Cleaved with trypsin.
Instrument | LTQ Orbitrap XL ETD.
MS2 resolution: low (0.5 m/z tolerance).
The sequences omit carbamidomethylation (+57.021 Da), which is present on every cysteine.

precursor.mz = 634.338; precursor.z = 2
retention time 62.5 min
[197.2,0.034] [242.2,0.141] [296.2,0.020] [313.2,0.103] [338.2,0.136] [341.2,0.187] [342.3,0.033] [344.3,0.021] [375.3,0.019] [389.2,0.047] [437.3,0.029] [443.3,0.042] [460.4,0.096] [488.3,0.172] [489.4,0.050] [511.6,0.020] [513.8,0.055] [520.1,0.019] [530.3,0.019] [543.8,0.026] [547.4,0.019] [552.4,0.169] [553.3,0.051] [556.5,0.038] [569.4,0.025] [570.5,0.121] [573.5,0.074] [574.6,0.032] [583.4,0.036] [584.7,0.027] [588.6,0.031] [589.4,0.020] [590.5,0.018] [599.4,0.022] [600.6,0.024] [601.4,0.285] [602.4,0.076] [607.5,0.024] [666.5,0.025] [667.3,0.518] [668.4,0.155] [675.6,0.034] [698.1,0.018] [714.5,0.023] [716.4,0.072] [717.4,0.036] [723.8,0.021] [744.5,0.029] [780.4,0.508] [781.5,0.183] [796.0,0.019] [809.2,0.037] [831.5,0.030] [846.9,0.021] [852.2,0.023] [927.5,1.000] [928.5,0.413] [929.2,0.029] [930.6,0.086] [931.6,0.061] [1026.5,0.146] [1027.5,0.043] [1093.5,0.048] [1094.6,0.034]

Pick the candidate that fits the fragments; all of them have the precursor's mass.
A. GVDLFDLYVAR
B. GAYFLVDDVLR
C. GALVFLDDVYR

The peptide is GALVFLDDVYR (C).

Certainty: near certain
Fragment annotation:
y2: 338.2
y3: 437.3
y4: 552.4
y5: 667.3
y6: 780.4
y7: 927.5
y8: 1026.5
y8²⁺: 513.8
y9²⁺: 570.5
b3: 242.2
b4: 341.2
b5: 488.3
b6: 601.4
b7: 716.4
b8: 831.5
b9: 930.6
b10: 1093.5
b6-H2O: 583.4
a4: 313.2
a5: 460.4
b5 M+1: 489.4
y4 M+1: 553.3
b6 M+1: 602.4
y5 M+1: 668.4
b7 M+1: 717.4
y6 M+1: 781.5
y7 M+1: 928.5
b9 M+1: 931.6
y8 M+1: 1027.5
b10 M+1: 1094.6